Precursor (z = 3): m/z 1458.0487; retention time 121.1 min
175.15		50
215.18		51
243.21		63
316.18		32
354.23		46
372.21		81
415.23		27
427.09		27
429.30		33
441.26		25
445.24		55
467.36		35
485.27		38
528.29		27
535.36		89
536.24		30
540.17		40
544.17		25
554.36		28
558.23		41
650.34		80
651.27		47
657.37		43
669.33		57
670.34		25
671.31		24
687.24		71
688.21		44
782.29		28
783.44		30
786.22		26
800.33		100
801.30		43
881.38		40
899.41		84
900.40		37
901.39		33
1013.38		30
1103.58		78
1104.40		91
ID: ELELSDIVIEPVLPNEFDASGDVTAFM(ox)AHLPQLDDAFAAR
How sure: highly likely
Modified residues: oxidation on M27; Theoretical neutral mass: 4371.1257 Da; Error: -0.3 ppm; Cleavages seen: 10 of 39
Annotated peaks: 175.15 = y1, 535.36 = y5, 650.34 = y6, 1103.58 = y10, 243.21 = b2, 372.21 = b3, 485.27 = b4, 687.24 = b6, 800.33 = b7, 899.41 = b8, 354.23 = b3-18, 554.36 = b5-18, 783.44 = b7-17, 215.18 = a2, 536.24 = y5 isotope, 801.30 = b7 isotope, 900.40 = b8 isotope

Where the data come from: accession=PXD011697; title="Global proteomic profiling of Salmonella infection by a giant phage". Recorded for this sample: organism: Salmonella enterica serovar Typhimurium; material: cells; medium: M9CA medium with glucose. The digestion used trypsin. Acquired on Orbitrap Fusion Lumos. The fragment scans are low resolution (about ±0.5 m/z).